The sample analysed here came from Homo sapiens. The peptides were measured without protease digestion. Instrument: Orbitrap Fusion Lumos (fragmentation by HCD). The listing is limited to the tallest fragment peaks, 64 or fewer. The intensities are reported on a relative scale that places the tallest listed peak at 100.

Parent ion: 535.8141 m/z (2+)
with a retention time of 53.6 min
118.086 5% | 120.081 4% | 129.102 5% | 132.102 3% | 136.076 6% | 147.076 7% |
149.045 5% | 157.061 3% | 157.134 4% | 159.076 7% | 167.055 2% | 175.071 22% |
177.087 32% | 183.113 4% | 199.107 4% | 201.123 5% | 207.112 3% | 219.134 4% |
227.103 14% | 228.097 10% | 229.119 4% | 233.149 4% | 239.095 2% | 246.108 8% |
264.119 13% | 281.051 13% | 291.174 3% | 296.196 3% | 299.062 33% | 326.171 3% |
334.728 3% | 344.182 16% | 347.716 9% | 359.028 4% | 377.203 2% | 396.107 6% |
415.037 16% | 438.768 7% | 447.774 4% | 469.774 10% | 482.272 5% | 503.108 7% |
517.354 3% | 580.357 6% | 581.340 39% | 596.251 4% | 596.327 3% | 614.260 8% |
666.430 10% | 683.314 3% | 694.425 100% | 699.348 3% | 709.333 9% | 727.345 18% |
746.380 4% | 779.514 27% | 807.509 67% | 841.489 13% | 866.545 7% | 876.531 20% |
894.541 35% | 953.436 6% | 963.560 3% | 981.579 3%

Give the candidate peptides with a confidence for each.
RPVEVIISSA
Confidence: 99%
Other contenders: nothing close

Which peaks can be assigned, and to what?
int(SS-CO) at 147.08, int(SS-H2O) at 157.06, y2-H2O+ at 159.08, int(SS) at 175.07, y2+ at 177.09, int(IS-H2O) at 183.11, int(IS) at 201.12, int(VE) at 229.12, y3-H2O+ at 246.11, y3+ at 264.12, b5++ at 291.17, int(PVE) at 326.17, b6++ at 347.72, y4+ at 377.20, b8-H2O++ at 438.77, b8++ at 447.77, b4+ at 482.27, b5+ at 581.34, a6+ at 666.43, b6+ at 694.43, a7+ at 779.51, b7+ at 807.51, a8+ at 866.55, b8-H2O+ at 876.53, b8+ at 894.54, b9-H2O+ at 963.56, b9+ at 981.58

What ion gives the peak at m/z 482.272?
m/z 482.272 represents b4+, namely the first 4 residues (RPVE), charge 1+.

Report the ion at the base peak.
m/z 694.425: b6+, the first 6 residues (RPVEVI), charge 1+.